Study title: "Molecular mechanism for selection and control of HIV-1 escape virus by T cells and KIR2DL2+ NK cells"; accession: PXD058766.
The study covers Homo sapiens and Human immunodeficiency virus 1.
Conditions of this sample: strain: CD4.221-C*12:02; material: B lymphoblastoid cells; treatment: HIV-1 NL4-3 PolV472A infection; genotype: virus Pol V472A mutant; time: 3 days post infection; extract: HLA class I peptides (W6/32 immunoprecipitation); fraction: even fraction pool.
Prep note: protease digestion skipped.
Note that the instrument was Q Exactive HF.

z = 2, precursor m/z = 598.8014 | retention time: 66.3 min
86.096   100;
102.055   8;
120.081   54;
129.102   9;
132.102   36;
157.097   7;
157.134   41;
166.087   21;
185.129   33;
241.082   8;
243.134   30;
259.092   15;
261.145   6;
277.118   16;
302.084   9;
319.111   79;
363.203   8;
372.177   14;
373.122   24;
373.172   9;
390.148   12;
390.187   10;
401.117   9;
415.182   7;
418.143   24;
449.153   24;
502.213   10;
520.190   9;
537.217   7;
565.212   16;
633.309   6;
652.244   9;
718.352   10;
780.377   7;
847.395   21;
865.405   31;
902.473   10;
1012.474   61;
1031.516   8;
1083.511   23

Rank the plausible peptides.
IAFGDRLEEF
Est. probability: 95%
Not ruled out: -

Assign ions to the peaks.
86.10 imm L/I | 102.06 imm E | 120.08 imm F | 157.13 a2 | 166.09 y1 | 185.13 b2 | 241.08 internal EE-H2O | 243.13 internal LE | 259.09 internal EE | 277.12 y2-H2O | 372.18 internal LEE | 847.40 y7-H2O | 865.41 y7 | 902.47 b8 | 1012.47 y8 | 1031.52 b9 | 1083.51 y9

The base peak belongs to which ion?
At m/z 86.096: imm L/I, corresponding to the immonium ion of leucine or isoleucine.

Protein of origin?
Peroxiredoxin-4 (PRDX4, Q13162, Homo sapiens), residues 129 to 138.